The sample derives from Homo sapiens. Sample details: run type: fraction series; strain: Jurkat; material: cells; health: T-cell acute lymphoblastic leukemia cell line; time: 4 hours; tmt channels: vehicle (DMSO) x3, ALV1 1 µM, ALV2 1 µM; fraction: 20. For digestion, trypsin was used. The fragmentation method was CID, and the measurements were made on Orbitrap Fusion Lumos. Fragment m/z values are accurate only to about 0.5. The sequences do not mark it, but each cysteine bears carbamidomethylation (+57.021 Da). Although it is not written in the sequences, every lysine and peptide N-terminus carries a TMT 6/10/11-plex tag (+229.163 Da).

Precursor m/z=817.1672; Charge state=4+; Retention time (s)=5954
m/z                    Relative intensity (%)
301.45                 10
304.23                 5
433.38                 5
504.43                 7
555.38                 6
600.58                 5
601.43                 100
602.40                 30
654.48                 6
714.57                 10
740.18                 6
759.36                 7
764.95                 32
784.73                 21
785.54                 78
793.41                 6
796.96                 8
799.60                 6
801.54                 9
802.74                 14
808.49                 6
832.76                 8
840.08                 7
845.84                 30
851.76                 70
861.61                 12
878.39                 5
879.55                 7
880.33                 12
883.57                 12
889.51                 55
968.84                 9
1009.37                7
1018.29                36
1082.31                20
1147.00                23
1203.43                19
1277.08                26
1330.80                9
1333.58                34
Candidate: GGPPGQFHDNANGGQNGTVQEIM[Oxidation]IPAGK
Confidence in the match: 0.99
Modified residues: oxidation on M23 | Bonds covered: 14 of 27 | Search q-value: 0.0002 | Precursor neutral mass: 3264.640 Da | Residues the ladder does not order: G1-F7, H8-A11, N12-G13, G14-Q15, G17-T18, G27-K28
Interpreted peaks:
m/z 433.38: y2
m/z 504.43: y3
m/z 601.43: y4
m/z 301.45: y4^2+
m/z 714.57: y5
m/z 861.61: y6
m/z 1330.80: y10
m/z 799.60: y21^3+
m/z 654.48: b11^2+
m/z 740.18: b13^2+
m/z 832.76: b15^2+
m/z 889.51: b16^2+
m/z 968.84: b18^2+
m/z 1018.29: b19^2+
m/z 1082.31: b20^2+
m/z 1147.00: b21^2+
m/z 1203.43: b22^2+
m/z 1277.08: b23^2+
m/z 1333.58: b24^2+
m/z 759.36: b14-H2O^2+
m/z 880.33: b16-H2O^2+
m/z 602.40: y4 iso1